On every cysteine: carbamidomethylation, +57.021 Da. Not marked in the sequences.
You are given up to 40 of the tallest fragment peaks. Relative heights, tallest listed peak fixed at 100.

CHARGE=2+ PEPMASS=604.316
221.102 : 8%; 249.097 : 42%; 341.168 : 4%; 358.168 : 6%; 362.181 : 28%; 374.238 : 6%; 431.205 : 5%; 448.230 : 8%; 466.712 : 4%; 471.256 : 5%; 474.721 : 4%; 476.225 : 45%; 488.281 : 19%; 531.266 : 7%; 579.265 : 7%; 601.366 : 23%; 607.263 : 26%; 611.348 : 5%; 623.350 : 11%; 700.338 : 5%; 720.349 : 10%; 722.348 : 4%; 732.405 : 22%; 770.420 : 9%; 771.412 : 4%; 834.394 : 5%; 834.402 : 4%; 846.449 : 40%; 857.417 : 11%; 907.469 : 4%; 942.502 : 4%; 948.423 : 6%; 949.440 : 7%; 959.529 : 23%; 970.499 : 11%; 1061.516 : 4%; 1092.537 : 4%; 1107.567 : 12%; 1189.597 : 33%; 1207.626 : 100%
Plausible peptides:
1. (pyro)-EHLNMLNNLK: 75%
Labelled peaks: 374.24 (y3), 488.28 (y4), 601.37 (y5), 732.41 (y6), 846.45 (y7), 959.53 (y8), 249.10 (b2), 362.18 (b3), 476.23 (b4), 607.26 (b5), 720.35 (b6), 834.39 (b7), 948.42 (b8), 474.72 (b8++), 1061.52 (b9), 531.27 (b9++), 471.26 (y4-NH3), 942.50 (y8-NH3), 221.10 (a2), 448.23 (a4), 579.27 (a5), 1207.63 (precursor)

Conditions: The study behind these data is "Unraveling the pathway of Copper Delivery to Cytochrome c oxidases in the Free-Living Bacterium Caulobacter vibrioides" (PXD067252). Species of origin: Caulobacter vibrioides NA1000. Experimental condition: strain: NA1000; material: whole cells. Proteins were subjected to digestion with trypsin. MS used: timsTOF Pro.